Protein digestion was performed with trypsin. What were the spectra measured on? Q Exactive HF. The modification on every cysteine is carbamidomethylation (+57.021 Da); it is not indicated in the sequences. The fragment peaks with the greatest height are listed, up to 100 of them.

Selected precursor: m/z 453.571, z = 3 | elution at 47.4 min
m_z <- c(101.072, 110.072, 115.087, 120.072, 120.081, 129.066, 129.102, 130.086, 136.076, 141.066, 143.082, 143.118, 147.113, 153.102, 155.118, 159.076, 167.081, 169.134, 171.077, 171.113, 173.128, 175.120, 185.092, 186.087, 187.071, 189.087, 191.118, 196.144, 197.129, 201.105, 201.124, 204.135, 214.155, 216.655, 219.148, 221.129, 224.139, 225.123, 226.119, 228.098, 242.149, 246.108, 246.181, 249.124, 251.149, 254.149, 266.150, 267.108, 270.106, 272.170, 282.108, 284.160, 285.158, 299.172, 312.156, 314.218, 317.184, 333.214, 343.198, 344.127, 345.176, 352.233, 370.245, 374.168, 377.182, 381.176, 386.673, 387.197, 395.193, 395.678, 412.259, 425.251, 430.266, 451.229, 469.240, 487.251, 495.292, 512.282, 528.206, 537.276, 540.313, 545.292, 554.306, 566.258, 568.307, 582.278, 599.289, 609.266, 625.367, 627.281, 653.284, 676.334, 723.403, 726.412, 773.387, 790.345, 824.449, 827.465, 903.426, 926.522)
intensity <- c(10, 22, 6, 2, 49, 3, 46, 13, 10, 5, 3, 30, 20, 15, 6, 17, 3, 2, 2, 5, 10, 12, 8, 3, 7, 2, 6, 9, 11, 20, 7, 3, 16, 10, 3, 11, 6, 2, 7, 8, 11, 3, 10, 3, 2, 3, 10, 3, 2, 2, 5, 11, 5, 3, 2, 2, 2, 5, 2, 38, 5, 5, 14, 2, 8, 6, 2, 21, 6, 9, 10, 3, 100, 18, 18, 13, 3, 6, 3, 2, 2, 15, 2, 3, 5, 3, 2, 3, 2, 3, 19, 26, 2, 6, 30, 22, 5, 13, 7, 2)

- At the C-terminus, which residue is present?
  It is lysine (K).

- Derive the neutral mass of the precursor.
  With 1.00728 as the proton mass, (m/z − 1.00728) × 3 = 1357.691 Da.

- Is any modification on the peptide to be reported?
  None to report.

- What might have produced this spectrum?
    QISTGVPMDPSVK (confidence 0.99)

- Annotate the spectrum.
  101.072: a1, 129.102: y1-18, 130.086: y1-17, 147.113: y1, 214.155: a2, 224.139: b2-18, 225.123: b2-17, 228.098: int(STG-18), 242.149: b2, 246.108: int(STG), 246.181: y2, 254.149: int(GVP), 266.150: int(PSV-18), 284.160: int(PSV), 312.156: b3-17, 333.214: y3, 344.127: int(PMD), 345.176: int(STGV), 387.197: y7^2, 412.259: y4-18, 430.266: y4, 469.240: b5-18, 487.251: b5, 545.292: y5, 568.307: b6-18, 627.281: int(PMDPSV), 676.334: y6, 773.387: y7
Probably mixed in: DATFVTTIHEVK (3+, m/z 454.24): 187.071: b2, 512.282: y4, 625.367: y5, 726.412: y6, 827.465: y7